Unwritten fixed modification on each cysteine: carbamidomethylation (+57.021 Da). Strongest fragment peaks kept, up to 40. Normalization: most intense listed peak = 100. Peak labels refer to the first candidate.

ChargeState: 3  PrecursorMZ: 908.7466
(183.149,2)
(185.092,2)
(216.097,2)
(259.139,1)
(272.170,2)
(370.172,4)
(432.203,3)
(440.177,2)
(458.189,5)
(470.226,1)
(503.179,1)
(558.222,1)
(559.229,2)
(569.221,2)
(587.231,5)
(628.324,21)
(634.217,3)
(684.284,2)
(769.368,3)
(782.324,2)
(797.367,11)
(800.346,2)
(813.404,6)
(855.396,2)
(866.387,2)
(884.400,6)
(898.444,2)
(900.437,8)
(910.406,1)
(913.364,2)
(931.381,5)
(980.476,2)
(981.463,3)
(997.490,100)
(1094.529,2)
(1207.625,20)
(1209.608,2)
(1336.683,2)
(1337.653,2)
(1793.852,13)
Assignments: 272.17 (y2); 432.20 (y3); 628.32 (y5); 813.40 (y7); 900.44 (y8); 997.49 (y9); 1207.63 (y11); 1793.85 (y17); 634.22 (b6); 931.38 (b9); 185.09 (PS internal); 216.10 (SQ internal); 370.17 (PSGQ internal); 458.19 (PGTSD internal); 587.23 (PGTSDE internal)
Assignment: GDSQDMPSLPGTSDEPIPSGQPVCPR
Reliability: strong
Other possibilities: n/a
Molecular formula: C112H178N32O43S2
Monoisotopic mass: 2723.2167 Da
Share of listed intensity explained: 77%
Backbone bonds with an ion: 9 of 25
Source protein: Germ cell nuclear acidic protein (Gcna, A0A1D9BZF0)
Residues: 447-472
Neutral mass: 2723.218 Da
Order not shown by the fragments: G1-M6, P7-L9, P10-E15, P16-I17, G20-Q21, P22-V23, P25-R26

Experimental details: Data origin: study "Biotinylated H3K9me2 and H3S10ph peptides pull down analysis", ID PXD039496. The sample was sourced from Mus musculus. Mouse spermatogonial stem cells were differentiated in vitro for 48 h by co-culture with testicular somatic cells, and lysates were used for pull-down with biotinylated histone H3 peptides. Unmodified H3, H3K9me2 and H3S10ph peptide baits (three replicates each) were compared to identify modification-specific binding proteins. Sample details: strain: EGFP-SSC cell line; material: spermatogonial stem cell lysate; treatment: H3S10ph peptide bait; time: 48 h differentiation co-culture; extract: biotin-streptavidin peptide pull-down, on-bead digest. The digestion used trypsin. Instrument = Orbitrap Fusion Lumos. Peaks come from MaxQuant's processed lists, in which most multiply charged fragments are given as 1+.